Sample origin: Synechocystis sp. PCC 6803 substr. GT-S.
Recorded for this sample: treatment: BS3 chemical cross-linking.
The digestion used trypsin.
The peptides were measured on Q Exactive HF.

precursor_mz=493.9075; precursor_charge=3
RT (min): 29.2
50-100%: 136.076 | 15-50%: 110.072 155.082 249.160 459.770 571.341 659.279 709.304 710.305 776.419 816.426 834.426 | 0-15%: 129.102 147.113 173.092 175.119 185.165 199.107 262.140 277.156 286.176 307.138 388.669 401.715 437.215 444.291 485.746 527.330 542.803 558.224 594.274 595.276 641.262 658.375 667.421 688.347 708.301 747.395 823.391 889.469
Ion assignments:
y1 +K 147.113
y5 571.341
y5++ 286.176
y6 +S 658.375
b5 558.224
b6 +T 659.279
y1-H2O 129.102
b6-H2O 641.262
Y immonium 136.076
Top candidate: RNDDGTYSPVEVK, fairly confident, 90%
PTMs: none | Elemental formula: C62H98N18O24 | Calculated monoisotopic mass: 1478.7001 Da | Error: +0.4 ppm | Matched intensity: 31% | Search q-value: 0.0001 | Taxon: Synechocystis sp. | Measured neutral mass: 1478.701 Da | Stretches of unproven order: R1-G5, P9-V12